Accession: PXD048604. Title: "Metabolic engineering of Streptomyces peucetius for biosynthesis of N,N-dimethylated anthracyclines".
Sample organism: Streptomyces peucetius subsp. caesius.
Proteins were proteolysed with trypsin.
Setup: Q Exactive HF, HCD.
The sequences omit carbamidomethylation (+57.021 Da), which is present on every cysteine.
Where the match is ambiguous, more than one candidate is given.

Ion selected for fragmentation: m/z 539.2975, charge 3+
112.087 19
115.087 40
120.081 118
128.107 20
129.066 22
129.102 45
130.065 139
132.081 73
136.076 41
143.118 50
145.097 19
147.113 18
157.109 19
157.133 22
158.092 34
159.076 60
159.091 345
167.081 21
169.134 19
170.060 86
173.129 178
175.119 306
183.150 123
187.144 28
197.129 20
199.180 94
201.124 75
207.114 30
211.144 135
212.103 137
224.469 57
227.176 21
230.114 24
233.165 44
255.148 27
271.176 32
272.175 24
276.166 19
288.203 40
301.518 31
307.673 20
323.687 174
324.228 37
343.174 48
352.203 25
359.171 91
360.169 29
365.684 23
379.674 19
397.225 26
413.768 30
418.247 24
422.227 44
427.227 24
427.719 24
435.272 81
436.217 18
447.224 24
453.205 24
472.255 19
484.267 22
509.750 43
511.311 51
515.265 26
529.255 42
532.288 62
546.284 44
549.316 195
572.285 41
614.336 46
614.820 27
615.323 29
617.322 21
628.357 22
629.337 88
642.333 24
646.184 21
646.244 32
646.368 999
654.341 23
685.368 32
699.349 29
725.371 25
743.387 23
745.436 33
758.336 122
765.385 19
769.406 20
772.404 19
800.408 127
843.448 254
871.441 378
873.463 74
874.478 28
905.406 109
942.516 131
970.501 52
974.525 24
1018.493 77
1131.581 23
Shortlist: {"ADRWLTGAVPNFLR": 0.99}
PTMs: none; Chemical formula: C74H114N22O19; Calculated mass: 1614.8631 Da; Error: +4.7 ppm; Share of listed intensity explained: 60%; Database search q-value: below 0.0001; Precursor neutral mass: 1614.871 Da; Residues the ladder does not order: A1-R3
Peaks accounted for: 112.087 imm R-NH3 | 120.081 imm F | 129.066 internal GA | 157.109 y1-H2O | 158.092 y1-NH3 | 159.076 a2 | 159.091 imm W | 169.134 internal VP-CO | 175.119 y1 | 197.129 internal VP | 212.103 internal PN | 230.114 internal TGA | 271.176 y2-NH3 | 288.203 y2 | 323.687 y5^2+ | 343.174 b3 | 359.171 internal PNF | 418.247 y3-NH3 | 427.227 b8-H2O^2+ | 427.719 b8-NH3^2+ | 435.272 y3 | 436.217 b8^2+ | 472.255 internal PNFL | 529.255 b4 | 532.288 y4-NH3 | 549.316 y4 | 628.357 y11-H2O^2+ | 629.337 y5-NH3 | 642.333 b5 | 646.368 y5 | 725.371 b6-H2O | 743.387 b6 | 745.436 y6 | 800.408 b7 | 843.448 a8 | 871.441 b8 | 942.516 a9 | 970.501 b9